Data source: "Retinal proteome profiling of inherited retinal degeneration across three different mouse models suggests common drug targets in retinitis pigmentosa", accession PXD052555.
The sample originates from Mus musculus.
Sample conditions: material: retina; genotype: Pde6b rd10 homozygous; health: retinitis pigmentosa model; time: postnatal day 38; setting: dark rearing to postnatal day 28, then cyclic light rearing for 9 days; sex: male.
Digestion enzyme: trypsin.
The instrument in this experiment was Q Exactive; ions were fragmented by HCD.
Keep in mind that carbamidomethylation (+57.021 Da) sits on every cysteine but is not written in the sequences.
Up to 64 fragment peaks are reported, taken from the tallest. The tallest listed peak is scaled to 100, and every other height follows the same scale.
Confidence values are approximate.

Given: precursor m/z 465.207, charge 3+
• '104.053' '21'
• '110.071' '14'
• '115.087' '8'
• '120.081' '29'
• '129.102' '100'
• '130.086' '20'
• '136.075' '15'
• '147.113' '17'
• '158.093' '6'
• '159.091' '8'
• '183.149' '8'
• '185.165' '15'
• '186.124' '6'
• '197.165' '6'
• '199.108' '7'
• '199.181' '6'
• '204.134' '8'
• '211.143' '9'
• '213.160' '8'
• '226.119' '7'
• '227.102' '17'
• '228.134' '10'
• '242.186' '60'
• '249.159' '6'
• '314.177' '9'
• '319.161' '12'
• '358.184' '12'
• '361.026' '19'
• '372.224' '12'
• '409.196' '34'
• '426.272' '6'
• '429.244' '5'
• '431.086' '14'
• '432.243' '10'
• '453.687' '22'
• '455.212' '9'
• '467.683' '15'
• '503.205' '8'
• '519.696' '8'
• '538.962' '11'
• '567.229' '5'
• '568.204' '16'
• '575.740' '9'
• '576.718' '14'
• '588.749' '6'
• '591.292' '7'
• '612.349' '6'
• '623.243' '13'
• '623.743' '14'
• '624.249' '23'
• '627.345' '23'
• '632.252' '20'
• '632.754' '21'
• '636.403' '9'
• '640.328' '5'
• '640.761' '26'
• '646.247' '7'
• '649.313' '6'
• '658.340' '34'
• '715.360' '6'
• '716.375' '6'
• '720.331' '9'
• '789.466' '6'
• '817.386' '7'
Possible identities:
#1 INVYYNEAAGNK plus a calcium ion in place of two protons (+37.947 Da), site not determined (confidence 0.40)
Observed mass: 1392.599 Da
Assignments: 129.10 = y(1)-H2O+, 130.09 = y(1)-NH3+, 136.08 = Imm-Y, 147.11 = y(1)+, 228.13 = b(2)+, 632.25 = y(11)-NH3++, 632.75 = y(11)-NH3++ iso1, 640.76 = y(11)++